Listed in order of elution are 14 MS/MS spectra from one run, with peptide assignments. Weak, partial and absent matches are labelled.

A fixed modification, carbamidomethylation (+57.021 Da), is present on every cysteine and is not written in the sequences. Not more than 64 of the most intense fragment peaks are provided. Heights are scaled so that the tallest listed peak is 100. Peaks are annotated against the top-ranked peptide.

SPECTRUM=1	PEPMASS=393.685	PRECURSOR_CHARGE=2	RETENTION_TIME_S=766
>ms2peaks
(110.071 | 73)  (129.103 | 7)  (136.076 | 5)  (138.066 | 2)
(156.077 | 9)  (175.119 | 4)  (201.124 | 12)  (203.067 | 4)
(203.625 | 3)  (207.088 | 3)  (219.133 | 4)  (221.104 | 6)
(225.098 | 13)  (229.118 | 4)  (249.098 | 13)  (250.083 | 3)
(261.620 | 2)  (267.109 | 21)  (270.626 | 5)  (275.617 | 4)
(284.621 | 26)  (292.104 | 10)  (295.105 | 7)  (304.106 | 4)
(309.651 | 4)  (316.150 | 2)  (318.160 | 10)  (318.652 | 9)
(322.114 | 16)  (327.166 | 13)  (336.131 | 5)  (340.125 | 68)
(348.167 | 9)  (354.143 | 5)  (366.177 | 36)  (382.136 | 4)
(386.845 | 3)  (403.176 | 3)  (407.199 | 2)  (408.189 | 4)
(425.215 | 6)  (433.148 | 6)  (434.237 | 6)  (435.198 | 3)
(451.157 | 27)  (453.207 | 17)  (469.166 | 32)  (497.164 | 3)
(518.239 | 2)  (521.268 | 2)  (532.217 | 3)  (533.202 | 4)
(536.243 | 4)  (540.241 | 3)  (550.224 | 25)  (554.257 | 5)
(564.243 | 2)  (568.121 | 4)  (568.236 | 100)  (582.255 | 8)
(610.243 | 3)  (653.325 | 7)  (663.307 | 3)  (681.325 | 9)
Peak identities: {"219.133": "y2", "229.118": "b2", "366.177": "b3", "453.207": "b4", "568.236": "b5", "284.621": "b5(2+)", "681.325": "b6", "316.150": "y3-18", "540.241": "y5-18", "270.626": "y5-18(2+)", "348.167": "b3-18", "435.198": "b4-18", "550.224": "b5-18", "275.617": "b5-18(2+)", "663.307": "b6-18", "201.124": "a2", "425.215": "a4", "653.325": "a6", "203.067": "SD internal", "207.088": "HS-18 internal", "225.098": "HS internal", "249.098": "EH-18 internal", "267.109": "EH internal", "322.114": "HSD-18 internal", "336.131": "EHS-18 internal", "340.125": "HSD internal", "354.143": "EHS internal", "469.166": "EHSD internal", "110.071": "H immonium"}
Peptide matches:
1. VEHSDLS, probability 95%
Calculated monoisotopic mass: 785.3555 Da
Cleavages seen: 5 of 6
Precursor neutral mass: 785.355 Da

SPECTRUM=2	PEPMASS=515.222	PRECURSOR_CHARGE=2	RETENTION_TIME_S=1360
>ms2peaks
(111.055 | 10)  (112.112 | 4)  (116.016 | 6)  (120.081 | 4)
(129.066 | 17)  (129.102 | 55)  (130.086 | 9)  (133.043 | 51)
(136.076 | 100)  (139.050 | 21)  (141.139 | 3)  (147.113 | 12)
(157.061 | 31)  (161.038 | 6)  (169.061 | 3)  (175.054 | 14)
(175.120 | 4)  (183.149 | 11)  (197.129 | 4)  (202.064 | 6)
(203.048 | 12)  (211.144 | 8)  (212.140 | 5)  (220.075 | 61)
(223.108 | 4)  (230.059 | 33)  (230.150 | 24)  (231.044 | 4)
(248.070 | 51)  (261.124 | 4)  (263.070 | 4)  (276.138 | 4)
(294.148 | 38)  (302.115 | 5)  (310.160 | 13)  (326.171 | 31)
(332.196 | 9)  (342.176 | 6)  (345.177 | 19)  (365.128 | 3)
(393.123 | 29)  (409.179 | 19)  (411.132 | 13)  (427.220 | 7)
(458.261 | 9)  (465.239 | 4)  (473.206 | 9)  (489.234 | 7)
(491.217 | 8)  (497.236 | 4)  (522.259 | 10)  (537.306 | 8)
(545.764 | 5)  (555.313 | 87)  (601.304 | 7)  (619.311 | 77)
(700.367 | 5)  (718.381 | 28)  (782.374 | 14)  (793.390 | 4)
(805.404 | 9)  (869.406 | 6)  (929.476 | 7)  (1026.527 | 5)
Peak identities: {"147.113": "y1", "294.148": "y2", "409.179": "y3", "522.259": "y4", "619.311": "y5", "310.160": "y5(2+)", "782.374": "y6", "869.406": "y7", "248.070": "b2", "411.132": "b3", "129.102": "y1-18", "130.086": "y1-17", "230.150": "y2-64", "276.138": "y2-18", "345.177": "y3-64", "458.261": "y4-64", "555.313": "y5-64", "601.304": "y5-18", "718.381": "y6-64", "805.404": "y7-64", "230.059": "b2-18", "393.123": "b3-18", "133.043": "a1", "220.075": "a2", "183.149": "PL-28 internal", "211.144": "PL internal", "261.124": "YP internal", "263.070": "DM[Oxidation] internal", "326.171": "PLD internal", "473.206": "PLDM[Oxidation] internal", "489.234": "YPLD internal", "136.076": "Y immonium"}
Peptide matches:
1. CSYPLDM[Oxidation]K, probability 99%
Calculated monoisotopic mass: 1028.4307 Da
Cleavages seen: 7 of 7
Precursor neutral mass: 1028.429 Da

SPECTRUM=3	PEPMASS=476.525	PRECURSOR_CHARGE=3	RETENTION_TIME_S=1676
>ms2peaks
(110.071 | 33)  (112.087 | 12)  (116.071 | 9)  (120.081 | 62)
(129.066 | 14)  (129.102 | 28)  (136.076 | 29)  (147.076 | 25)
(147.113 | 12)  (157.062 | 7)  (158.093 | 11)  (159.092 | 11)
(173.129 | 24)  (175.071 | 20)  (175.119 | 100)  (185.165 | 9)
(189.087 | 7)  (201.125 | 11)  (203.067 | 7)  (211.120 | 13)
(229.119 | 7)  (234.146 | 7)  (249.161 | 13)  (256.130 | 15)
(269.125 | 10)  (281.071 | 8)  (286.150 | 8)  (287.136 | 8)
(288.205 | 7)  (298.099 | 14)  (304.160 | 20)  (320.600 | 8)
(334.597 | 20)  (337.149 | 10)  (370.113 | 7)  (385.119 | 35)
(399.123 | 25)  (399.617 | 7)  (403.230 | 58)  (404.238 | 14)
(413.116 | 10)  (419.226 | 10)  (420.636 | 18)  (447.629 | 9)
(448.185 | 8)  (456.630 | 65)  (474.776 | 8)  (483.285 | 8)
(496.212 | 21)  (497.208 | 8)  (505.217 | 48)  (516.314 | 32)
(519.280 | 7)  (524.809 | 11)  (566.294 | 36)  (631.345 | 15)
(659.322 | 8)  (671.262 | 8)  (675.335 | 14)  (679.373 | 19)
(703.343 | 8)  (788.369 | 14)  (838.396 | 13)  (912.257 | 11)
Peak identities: {"175.119": "y1", "304.160": "y2", "403.230": "y3", "516.314": "y4", "631.345": "y5", "175.071": "b2", "912.257": "b8", "158.093": "y1-17", "286.150": "y2-18", "287.136": "y2-17", "157.062": "b2-18", "147.076": "a2", "112.087": "R-17 immonium"}
Peptide matches:
1. SSEDPNEDIVER plus a calcium ion in place of two protons (+37.947 Da), site not determined, probability 90%
Precursor neutral mass: 1426.553 Da

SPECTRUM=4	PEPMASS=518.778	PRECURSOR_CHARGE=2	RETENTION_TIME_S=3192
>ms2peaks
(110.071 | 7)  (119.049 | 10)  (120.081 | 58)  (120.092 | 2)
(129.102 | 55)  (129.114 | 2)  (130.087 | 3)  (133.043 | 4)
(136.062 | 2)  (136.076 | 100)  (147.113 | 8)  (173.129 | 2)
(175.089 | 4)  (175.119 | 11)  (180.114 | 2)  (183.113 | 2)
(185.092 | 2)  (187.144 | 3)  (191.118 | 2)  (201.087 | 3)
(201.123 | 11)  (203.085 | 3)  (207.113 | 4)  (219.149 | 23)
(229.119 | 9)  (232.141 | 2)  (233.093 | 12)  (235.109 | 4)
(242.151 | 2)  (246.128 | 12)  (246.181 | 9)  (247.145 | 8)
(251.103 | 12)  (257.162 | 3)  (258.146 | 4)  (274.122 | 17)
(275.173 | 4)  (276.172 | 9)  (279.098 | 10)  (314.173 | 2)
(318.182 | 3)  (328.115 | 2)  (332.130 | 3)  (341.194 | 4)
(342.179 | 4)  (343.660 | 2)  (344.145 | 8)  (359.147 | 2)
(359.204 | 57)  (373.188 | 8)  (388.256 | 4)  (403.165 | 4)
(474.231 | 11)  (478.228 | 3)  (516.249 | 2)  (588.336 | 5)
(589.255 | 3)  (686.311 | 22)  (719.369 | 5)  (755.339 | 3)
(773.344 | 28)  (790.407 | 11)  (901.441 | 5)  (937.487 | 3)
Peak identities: {"147.113": "y1", "275.173": "y2", "388.256": "y3", "588.336": "y5", "719.369": "y6", "790.407": "y7", "937.487": "y8", "247.145": "b2", "318.182": "b3", "129.102": "y1-18", "130.087": "y1-17", "257.162": "y2-18", "258.146": "y2-17", "219.149": "a2", "274.122": "AMA internal", "314.173": "AEL internal", "332.130": "MAE internal", "403.165": "AMAE internal", "120.081": "F immonium"}
Peptide matches:
1. VFAMAELQK, probability 95%
Calculated monoisotopic mass: 1035.5423 Da
Cleavages seen: 7 of 8
Precursor neutral mass: 1035.541 Da

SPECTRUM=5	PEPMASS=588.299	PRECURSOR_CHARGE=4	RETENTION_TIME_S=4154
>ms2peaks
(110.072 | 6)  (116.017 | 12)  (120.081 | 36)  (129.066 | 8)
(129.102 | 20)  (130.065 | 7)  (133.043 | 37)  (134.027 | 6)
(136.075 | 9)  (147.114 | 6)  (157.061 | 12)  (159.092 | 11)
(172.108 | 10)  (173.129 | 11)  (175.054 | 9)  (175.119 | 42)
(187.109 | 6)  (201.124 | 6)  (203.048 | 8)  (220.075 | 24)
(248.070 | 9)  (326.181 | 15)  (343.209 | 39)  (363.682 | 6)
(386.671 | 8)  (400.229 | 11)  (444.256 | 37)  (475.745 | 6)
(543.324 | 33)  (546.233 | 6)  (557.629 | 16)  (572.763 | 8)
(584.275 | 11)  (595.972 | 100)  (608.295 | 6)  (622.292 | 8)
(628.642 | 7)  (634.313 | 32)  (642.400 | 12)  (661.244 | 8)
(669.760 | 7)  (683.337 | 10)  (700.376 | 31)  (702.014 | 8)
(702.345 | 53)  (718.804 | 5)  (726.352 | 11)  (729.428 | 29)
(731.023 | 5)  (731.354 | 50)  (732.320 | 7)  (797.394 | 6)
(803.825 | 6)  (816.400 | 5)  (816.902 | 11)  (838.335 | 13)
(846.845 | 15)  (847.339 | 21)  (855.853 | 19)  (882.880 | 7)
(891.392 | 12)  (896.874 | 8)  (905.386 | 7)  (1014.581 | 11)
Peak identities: {"175.119": "y1", "726.352": "y6", "363.682": "y6(2+)", "797.394": "y7", "475.745": "b9(2+)", "110.072": "H immonium", "120.081": "F immonium", "136.075": "Y immonium"}
Peptide matches:
1. LRAHGQESAIFNEVAPGYFSR selected as M+1, probability 40%
Precursor neutral mass: 2349.167 Da (M+1 peak)

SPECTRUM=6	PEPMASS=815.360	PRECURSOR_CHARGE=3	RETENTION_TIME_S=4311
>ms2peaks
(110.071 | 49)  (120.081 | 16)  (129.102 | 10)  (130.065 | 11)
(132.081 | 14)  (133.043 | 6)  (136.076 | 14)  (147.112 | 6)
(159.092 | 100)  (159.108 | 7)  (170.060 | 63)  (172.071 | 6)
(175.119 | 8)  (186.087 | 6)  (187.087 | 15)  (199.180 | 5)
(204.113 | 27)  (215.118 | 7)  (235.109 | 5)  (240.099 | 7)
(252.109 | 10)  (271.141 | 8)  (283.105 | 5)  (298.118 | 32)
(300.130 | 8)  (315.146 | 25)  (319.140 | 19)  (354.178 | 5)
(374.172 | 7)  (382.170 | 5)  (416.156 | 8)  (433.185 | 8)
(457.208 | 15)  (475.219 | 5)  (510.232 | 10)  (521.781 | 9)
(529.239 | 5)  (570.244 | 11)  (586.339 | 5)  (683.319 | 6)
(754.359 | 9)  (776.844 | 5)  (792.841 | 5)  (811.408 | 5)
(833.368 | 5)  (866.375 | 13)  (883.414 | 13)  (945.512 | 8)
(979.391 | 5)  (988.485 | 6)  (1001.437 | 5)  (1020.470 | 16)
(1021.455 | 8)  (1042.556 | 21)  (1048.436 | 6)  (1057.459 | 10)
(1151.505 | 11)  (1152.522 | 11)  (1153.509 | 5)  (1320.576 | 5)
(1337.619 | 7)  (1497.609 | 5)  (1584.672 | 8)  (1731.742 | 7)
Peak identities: {"319.140": "y2", "433.185": "y3", "570.244": "y4", "683.319": "y5", "754.359": "y6", "883.414": "y7", "1020.470": "y8", "1151.505": "y9", "1337.619": "y11", "1584.672": "y13", "792.841": "y13(2+)", "1731.742": "y14", "866.375": "y14(2+)", "1001.437": "y17(2+)", "315.146": "b2", "416.156": "y3-17", "1320.576": "y11-17", "298.118": "b2-17", "172.071": "GN internal", "186.087": "QG internal", "235.109": "FS internal", "252.109": "HN internal", "271.141": "GNV internal", "300.130": "QGN internal", "110.071": "H immonium", "120.081": "F immonium", "133.043": "C(cam) immonium", "136.076": "Y immonium", "159.092": "W immonium"}
Peptide matches:
1. WQQGNVFSCSVMHEALHNHY, probability 99%
Calculated monoisotopic mass: 2443.0586 Da
Cleavages seen: 13 of 19
Precursor neutral mass: 2443.058 Da

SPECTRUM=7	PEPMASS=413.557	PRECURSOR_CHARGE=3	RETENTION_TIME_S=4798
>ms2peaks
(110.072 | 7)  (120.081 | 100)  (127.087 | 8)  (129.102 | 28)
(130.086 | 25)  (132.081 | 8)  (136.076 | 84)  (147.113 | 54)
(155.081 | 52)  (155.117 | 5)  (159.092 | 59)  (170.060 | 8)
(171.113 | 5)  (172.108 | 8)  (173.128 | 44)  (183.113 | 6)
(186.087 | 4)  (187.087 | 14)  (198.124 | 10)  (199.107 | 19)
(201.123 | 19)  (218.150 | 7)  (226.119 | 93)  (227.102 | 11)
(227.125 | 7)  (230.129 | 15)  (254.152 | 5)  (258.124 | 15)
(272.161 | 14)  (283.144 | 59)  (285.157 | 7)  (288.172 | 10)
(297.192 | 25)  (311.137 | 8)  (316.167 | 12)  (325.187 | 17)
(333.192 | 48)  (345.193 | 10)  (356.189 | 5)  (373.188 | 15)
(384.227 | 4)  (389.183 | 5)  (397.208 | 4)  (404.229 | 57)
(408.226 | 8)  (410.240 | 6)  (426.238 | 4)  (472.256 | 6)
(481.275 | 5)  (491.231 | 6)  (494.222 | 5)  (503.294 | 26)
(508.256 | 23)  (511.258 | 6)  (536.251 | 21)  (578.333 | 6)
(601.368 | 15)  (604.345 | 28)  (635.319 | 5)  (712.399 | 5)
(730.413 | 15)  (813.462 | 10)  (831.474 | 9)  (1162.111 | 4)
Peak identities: {"147.113": "y1", "333.192": "y2", "404.229": "y3", "503.294": "y4", "604.345": "y5", "831.474": "y8", "311.137": "b2", "536.251": "b5", "635.319": "b6", "129.102": "y1-18", "130.086": "y1-17", "316.167": "y2-17", "813.462": "y8-18", "283.144": "a2", "508.256": "a5", "127.087": "PG-28 internal", "155.081": "PG internal", "171.113": "AV internal", "173.128": "VT-28 internal", "183.113": "VT-18 internal", "201.123": "VT internal", "226.119": "PGA internal", "230.129": "AW-28 internal", "254.152": "AVT-18 internal", "258.124": "AW internal", "272.161": "AVT internal", "325.187": "PGAV internal", "389.183": "YPGA internal", "426.238": "PGAVT internal", "120.081": "F immonium", "136.076": "Y immonium", "159.092": "W immonium"}
Peptide matches:
1. FYPGAVTVAWK, probability 99%
Calculated monoisotopic mass: 1237.6495 Da
Cleavages seen: 8 of 10
Precursor neutral mass: 1237.649 Da

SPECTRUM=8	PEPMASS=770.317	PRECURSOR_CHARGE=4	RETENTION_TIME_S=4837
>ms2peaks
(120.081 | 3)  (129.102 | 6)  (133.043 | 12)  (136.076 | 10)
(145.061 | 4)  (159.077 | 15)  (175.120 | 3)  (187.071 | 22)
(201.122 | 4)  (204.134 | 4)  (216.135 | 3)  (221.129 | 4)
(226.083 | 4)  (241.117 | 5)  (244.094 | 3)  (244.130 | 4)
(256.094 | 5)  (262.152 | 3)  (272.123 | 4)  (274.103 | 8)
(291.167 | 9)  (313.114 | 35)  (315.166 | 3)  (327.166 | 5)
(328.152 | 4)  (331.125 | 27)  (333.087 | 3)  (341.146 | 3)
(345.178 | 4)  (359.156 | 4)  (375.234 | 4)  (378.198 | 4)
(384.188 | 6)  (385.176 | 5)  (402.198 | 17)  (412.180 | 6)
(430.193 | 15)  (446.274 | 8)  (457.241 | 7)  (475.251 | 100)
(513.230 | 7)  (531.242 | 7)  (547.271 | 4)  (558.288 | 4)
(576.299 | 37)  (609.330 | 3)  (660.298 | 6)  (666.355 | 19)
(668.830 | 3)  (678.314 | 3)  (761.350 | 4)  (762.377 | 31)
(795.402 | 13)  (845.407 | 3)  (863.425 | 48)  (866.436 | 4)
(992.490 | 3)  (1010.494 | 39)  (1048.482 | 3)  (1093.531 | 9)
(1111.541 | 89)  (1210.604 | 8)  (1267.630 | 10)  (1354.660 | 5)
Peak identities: {"175.120": "y1", "262.152": "y2", "375.234": "y3", "446.274": "y4", "609.330": "y5", "666.355": "y6", "795.402": "y7", "866.436": "y8", "333.087": "b3", "145.061": "a2", "133.043": "C(cam) immonium", "136.076": "Y immonium"}
Peptide matches:
1. GN[Deamidated]CSSTVCGQDLQSHLCM[Oxidation]CAEGYALSR, probability 85%
Calculated monoisotopic mass: 3077.2406 Da
Cleavages seen: 9 of 26
Precursor neutral mass: 3077.239 Da

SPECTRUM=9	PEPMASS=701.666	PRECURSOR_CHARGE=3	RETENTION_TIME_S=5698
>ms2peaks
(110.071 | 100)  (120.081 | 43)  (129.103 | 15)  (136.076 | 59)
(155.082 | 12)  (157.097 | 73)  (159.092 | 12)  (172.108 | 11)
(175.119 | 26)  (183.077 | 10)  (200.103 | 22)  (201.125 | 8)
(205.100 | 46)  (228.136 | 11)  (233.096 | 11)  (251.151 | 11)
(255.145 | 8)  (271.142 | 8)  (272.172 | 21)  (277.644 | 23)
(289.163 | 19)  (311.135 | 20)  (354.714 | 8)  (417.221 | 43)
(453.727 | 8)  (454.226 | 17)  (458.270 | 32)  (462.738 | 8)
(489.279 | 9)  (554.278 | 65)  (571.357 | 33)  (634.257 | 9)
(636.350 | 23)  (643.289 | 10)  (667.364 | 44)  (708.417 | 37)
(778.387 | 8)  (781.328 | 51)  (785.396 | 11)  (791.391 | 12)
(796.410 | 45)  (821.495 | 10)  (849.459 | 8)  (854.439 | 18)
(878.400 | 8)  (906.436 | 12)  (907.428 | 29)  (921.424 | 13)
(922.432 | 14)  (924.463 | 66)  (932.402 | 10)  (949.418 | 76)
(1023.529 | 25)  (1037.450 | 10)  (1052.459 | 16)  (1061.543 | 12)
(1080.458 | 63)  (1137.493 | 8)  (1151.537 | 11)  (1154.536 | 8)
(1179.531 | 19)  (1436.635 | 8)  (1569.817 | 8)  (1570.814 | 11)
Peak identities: {"175.119": "y1", "289.163": "y3", "417.221": "y4", "554.278": "y5", "277.644": "y5(2+)", "667.364": "y6", "796.410": "y7", "924.463": "y8", "462.738": "y8(2+)", "1023.529": "y9", "634.257": "b5", "781.328": "b6", "949.418": "b8", "1080.458": "b9", "1179.531": "b10", "1436.635": "b12", "778.387": "y7-18", "907.428": "y8-17", "453.727": "y8-18(2+)", "454.226": "y8-17(2+)", "932.402": "b8-17", "921.424": "a8", "1052.459": "a9", "1151.537": "a10", "228.136": "VQ internal", "251.151": "LH internal", "110.071": "H immonium", "120.081": "F immonium", "922.432": "a8 iso1"}
Peptide matches:
1. [Carbamyl]-DGFRDFPAMVQELHQGGR, probability 55%
Precursor neutral mass: 2101.976 Da

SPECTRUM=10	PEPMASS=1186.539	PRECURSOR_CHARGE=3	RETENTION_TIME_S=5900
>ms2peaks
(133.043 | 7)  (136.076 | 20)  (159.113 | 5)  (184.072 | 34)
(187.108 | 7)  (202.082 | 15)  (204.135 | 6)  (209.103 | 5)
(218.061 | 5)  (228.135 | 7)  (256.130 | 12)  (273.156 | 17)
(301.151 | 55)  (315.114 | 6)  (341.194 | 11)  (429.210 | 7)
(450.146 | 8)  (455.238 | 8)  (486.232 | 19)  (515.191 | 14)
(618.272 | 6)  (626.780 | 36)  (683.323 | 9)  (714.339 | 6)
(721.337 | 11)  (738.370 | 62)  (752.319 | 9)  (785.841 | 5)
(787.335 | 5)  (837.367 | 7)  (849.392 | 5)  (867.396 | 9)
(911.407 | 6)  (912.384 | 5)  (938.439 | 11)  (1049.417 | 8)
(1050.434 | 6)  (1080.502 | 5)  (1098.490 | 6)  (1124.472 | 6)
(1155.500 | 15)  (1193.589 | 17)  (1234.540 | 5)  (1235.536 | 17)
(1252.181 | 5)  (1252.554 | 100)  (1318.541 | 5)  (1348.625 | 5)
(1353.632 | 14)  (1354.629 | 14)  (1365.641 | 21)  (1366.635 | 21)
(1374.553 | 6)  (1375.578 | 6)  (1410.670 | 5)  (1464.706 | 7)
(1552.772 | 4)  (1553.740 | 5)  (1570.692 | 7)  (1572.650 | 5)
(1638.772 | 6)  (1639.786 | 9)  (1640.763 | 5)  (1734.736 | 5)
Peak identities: {"204.135": "y2", "341.194": "y3", "455.238": "y4", "738.370": "y6", "1098.490": "y9", "1155.500": "y10", "1252.554": "y11", "626.780": "y11(2+)", "1365.641": "y12", "683.323": "y12(2+)", "1464.706": "y13", "1638.772": "y15", "202.082": "b2", "301.151": "b3", "429.210": "b4", "486.232": "b5", "1080.502": "b10", "1193.589": "b11", "1353.632": "b12", "785.841": "b14(2+)", "187.108": "y2-17", "721.337": "y6-17", "1234.540": "y11-18", "1235.536": "y11-17", "618.272": "y11-17(2+)", "1348.625": "y12-17", "184.072": "b2-18", "273.156": "a3", "218.061": "CG internal", "228.135": "VQ internal", "315.114": "PGC internal", "515.191": "PGCAE internal", "133.043": "C(cam) immonium", "136.076": "Y immonium", "1354.629": "b12 iso1", "1366.635": "y12 iso1", "1639.786": "y15 iso1"}
Peptide matches:
1. [Carbamyl]-SAVQGPPERDLCGCYSVSSVLPGCAEPWNHGK, probability 90%
Calculated monoisotopic mass: 3556.5922 Da
Cleavages seen: 18 of 31
Precursor neutral mass: 3556.595 Da

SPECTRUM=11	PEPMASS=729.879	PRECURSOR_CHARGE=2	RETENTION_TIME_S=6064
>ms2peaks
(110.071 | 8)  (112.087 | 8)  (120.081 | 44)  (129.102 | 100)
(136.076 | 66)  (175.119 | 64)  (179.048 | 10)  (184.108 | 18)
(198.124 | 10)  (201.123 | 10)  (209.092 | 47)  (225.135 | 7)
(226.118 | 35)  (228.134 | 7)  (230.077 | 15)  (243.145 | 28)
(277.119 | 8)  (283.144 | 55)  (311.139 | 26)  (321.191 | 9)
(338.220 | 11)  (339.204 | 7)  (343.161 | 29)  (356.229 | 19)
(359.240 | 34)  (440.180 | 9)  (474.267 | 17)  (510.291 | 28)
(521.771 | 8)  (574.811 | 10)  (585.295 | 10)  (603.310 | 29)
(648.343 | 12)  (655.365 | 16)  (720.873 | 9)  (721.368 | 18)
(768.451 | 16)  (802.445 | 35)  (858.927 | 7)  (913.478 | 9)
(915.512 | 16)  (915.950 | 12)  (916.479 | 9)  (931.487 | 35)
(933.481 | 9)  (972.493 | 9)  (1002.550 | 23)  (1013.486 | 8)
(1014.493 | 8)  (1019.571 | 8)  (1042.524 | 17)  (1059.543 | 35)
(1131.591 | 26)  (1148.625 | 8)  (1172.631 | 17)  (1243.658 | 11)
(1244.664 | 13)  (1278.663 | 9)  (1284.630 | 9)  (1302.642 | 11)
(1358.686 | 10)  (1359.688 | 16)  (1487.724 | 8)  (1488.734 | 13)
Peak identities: {"175.119": "y1", "1019.571": "y8", "510.291": "y8(2+)", "1148.625": "y9", "574.811": "y9(2+)", "648.343": "y10(2+)", "311.139": "b2", "440.180": "b3", "1284.630": "b10", "655.365": "y5-17", "768.451": "y6-17", "915.512": "y7-17", "1002.550": "y8-17", "1131.591": "y9-17", "1278.663": "y10-17", "283.144": "a2", "720.873": "precursor-18(2+)", "721.368": "precursor-17(2+)", "112.087": "R-17 immonium", "120.081": "F immonium", "136.076": "Y immonium"}
Peptide matches:
1. YFESFINNLRR, probability 75%
Precursor neutral mass: 1457.743 Da

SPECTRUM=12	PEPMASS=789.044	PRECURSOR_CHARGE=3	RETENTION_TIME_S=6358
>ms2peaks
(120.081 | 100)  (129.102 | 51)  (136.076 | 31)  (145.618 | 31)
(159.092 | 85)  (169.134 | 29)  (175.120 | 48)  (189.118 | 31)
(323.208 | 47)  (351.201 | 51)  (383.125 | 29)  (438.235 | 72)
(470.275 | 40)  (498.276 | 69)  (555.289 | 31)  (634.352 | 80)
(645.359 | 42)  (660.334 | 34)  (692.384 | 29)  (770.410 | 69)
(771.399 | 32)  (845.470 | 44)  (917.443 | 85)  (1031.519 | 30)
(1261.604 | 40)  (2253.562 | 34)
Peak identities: {"175.120": "y1", "645.359": "y5", "845.470": "y7", "1031.519": "y9", "1261.604": "y11", "917.443": "b9", "120.081": "F immonium", "159.092": "W immonium"}
Peptide matches:
1. GGEARGELFWDDGESLEVLER selected as M+1, probability 90%
Calculated monoisotopic mass: 2363.1030 Da
Cleavages seen: 6 of 20
Precursor neutral mass: 2364.110 Da (M+1 peak)

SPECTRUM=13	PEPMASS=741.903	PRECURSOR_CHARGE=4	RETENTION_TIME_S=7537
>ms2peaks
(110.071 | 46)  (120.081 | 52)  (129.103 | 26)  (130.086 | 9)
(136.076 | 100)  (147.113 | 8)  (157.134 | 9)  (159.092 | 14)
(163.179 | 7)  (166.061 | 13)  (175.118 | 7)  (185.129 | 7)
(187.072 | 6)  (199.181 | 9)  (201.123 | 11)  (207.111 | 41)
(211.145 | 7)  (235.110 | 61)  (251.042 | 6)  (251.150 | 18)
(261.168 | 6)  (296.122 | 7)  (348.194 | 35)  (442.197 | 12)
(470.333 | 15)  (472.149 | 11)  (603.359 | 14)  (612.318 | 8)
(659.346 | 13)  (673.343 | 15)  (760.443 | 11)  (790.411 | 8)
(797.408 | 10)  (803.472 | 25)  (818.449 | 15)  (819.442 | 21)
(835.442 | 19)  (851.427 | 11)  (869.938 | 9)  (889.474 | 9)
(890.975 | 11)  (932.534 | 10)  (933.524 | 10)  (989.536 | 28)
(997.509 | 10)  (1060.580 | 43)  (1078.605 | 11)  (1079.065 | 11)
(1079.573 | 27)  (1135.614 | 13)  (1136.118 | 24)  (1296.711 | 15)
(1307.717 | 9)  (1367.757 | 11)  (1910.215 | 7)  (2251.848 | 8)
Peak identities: {"603.359": "y5", "803.472": "y7", "932.534": "y8", "989.536": "y9", "1060.580": "y10", "1296.711": "y12", "1367.757": "y13", "1079.065": "y19(2+)", "1135.614": "y20(2+)", "835.442": "y22(3+)", "235.110": "b2", "348.194": "b3", "659.346": "b17(3+)", "790.411": "b13-18(2+)", "207.111": "a2", "157.134": "AL-28 internal", "185.129": "AL internal", "187.072": "GE internal", "201.123": "TV internal", "211.145": "LP internal", "251.150": "HL internal", "612.318": "PHLYT internal", "110.071": "H immonium", "120.081": "F immonium", "136.076": "Y immonium", "1136.118": "y20(2+) iso1"}
Peptide matches:
1. YALLPHLYTLFHQAHVAGETVARPLF, probability 90%
Calculated monoisotopic mass: 2963.5810 Da
Cleavages seen: 12 of 25
Precursor neutral mass: 2963.583 Da

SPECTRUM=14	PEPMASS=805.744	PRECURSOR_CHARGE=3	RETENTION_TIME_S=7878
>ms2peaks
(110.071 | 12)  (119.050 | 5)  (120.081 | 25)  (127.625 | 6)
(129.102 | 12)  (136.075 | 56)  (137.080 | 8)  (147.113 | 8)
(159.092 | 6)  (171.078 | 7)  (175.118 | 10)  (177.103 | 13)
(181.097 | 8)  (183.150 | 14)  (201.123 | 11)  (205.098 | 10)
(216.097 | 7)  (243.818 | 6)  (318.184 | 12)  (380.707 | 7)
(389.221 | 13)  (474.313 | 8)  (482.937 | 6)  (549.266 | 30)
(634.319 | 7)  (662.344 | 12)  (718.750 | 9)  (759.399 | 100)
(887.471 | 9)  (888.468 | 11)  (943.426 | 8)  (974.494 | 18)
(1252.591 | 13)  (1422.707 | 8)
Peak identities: {"175.118": "y1", "549.266": "y5", "662.344": "y6", "759.399": "y7", "887.471": "y8", "974.494": "y9", "1252.591": "y11", "1422.707": "y13", "205.098": "b2", "318.184": "b3", "389.221": "b4", "177.103": "a2", "201.123": "TV internal", "216.097": "SQ internal", "120.081": "F immonium", "136.075": "Y immonium", "137.080": "Y immonium iso1"}
Peptide matches:
1. GFLALYQTVAVN[Deamidated]YSQPISEASR, probability 90%
Calculated monoisotopic mass: 2414.2118 Da
Cleavages seen: 11 of 21
Precursor neutral mass: 2414.210 Da

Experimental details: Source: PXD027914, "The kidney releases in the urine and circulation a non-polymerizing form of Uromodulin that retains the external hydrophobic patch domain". The sample under study is from Homo sapiens. Sample details: material: urine; method: Orbitrap Exploris 480, FAIMS 3 compensation voltages, 180 min gradient. Proteolysis: trypsin. Fragmentation used: HCD.